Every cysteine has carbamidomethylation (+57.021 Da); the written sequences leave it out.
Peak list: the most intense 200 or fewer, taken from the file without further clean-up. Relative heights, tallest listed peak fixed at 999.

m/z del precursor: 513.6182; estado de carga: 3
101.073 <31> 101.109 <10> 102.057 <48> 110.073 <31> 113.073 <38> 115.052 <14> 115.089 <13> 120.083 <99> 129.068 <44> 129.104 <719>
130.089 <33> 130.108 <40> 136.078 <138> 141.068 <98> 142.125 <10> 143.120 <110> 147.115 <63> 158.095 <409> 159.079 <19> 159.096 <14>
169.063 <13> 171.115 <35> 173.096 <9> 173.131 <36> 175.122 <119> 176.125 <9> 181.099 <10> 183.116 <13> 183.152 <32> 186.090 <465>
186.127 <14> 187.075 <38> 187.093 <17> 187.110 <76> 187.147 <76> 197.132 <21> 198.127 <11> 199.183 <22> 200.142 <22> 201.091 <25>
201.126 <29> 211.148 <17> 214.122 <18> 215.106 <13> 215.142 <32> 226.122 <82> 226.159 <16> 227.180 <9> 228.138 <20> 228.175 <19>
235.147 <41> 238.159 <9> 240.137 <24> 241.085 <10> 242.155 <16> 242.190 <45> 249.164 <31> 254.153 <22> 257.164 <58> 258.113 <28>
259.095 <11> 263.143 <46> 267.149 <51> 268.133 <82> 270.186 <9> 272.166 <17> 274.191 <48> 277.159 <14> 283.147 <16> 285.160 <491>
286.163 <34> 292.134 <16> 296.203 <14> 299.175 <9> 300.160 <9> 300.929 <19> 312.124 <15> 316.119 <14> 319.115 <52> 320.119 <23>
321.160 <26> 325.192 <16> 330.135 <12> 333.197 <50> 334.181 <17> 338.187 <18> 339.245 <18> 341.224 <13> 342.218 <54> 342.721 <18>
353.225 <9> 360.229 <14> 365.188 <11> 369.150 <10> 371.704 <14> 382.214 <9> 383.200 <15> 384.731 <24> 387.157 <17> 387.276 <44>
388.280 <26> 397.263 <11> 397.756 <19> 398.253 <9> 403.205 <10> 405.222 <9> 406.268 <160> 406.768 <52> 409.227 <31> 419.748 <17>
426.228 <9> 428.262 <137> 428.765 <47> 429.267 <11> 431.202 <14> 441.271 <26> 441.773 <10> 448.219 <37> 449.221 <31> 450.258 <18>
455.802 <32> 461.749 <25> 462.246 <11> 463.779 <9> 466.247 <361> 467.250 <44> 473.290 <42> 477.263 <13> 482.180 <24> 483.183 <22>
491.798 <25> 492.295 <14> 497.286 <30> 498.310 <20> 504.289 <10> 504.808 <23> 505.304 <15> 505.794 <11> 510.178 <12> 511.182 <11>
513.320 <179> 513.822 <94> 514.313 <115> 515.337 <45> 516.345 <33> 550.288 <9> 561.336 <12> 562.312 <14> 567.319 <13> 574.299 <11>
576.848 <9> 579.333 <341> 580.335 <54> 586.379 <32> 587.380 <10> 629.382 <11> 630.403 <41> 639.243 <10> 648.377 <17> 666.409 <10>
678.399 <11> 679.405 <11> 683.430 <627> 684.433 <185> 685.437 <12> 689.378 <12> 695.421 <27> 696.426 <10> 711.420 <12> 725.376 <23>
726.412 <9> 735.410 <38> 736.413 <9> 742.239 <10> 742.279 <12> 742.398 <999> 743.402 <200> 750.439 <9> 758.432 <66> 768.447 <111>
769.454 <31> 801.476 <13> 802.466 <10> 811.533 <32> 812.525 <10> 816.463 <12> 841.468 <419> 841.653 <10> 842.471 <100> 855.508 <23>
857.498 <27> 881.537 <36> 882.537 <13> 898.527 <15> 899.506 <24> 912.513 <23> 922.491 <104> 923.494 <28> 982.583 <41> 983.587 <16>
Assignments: 147.115 [y1 +K]; 360.229 [y4 +AAA]; 497.286 [y5 +H]; 711.420 [y7 +TI]; 768.447 [y8 +G]; 384.731 [y8^2]; 881.537 [y9 +I]; 441.271 [y9^2]; 982.583 [y10 +T]; 491.798 [y10^2]; 576.848 [y12^2 +AV]; 129.068 [b2 +AG]; 258.113 [b3 +E]; 387.157 [b4 +E]; 129.104 [y1-18]; 130.089 [y1-17]; 200.142 [y2-18]; 201.126 [y2-17]; 272.166 [y3-17]; 342.218 [y4-18]; 750.439 [y8-18]; 369.150 [b4-18]; 101.073 [a2]; 101.109 [K immonium]; 102.057 [E immonium]; 110.073 [H immonium]; 130.108 [y1-18 M+1]; 441.773 [y9^2 M+1]; 492.295 [y10^2 M+1]; 769.454 [y8 M+1]; 882.537 [y9 M+1]; 983.587 [y10 M+1]
Shortlist:
- AGEEAVTIGTIHAAAK (prob. 90%)
Mods: none
Chemical formula: C66H111N19O23
Monoisotopic mass: 1537.8100 Da
Explained intensity: 15%
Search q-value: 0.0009
Source protein: Uncharacterized protein (BTBSAS_250013, A0A2X0Q2Y4)
Location: 8-23
Precursor neutral mass: 1537.833 Da
Probable second peptide in the scan: NAVYIGAYR/2 at m/z 513.78, with 175.122 [y1]; 186.090 [b2]; 285.160 [b3]; 338.187 [y2]; 409.227 [y3]; 466.247 [y4]; 579.333 [y5]; 742.398 [y6]; 841.468 [y7]; 912.513 [y8]

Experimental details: Conditions of this sample: material: bacterial cells; medium: meat simulation medium; time: exponential growth phase. The protease here was trypsin. Instrument used: Q Exactive HF-X. Fragmentation used: HCD.